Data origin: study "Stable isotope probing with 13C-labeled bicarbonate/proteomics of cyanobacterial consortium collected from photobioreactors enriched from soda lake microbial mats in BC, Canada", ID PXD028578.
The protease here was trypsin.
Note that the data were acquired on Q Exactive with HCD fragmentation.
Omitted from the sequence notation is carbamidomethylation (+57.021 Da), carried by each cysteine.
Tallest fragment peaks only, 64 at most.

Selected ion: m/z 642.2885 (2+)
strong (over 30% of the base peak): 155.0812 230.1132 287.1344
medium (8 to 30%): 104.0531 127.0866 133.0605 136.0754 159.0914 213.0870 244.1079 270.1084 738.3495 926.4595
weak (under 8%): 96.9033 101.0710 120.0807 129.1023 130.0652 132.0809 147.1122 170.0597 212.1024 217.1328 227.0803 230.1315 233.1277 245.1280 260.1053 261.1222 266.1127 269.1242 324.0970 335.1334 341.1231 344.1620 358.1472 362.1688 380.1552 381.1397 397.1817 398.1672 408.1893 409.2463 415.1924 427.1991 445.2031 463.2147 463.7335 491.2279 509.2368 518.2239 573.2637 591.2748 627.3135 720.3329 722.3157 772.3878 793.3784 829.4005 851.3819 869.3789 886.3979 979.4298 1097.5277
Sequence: FPYTTQMQGPN
Certainty: very strong, 99%
Other candidates: none
PTMs: none
Calculated mass: 1282.5652 Da
Precursor error: -2.2 ppm
Explained intensity: 75%
Bond coverage: 8 of 10
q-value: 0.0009
Precursor neutral mass: 1282.562 Da
What each peak is: 101.0710 (imm. Q), 104.0531 (imm. M), 120.0807 (imm. F), 127.0866 (internal GP-CO), 133.0605 (y1), 136.0754 (imm. Y), 155.0812 (internal GP), 212.1024 (y2-H2O), 213.0870 (y2-NH3), 217.1328 (a2), 230.1132 (y2), 233.1277 (internal PY-CO), 245.1280 (b2), 260.1053 (internal QM), 261.1222 (internal PY), 269.1242 (y3-H2O), 270.1084 (y3-NH3), 287.1344 (y3), 344.1620 (internal PYT-H2O), 362.1688 (internal PYT), 397.1817 (y4-H2O), 398.1672 (y4-NH3), 408.1893 (b3), 415.1924 (y4), 463.2147 (internal PYTT), 491.2279 (b4-H2O), 509.2368 (b4), 591.2748 (internal PYTTQ), 720.3329 (b6-H2O), 722.3157 (internal PYTTQM), 738.3495 (b6), 851.3819 (b7-H2O), 869.3789 (b7), 979.4298 (b8-H2O)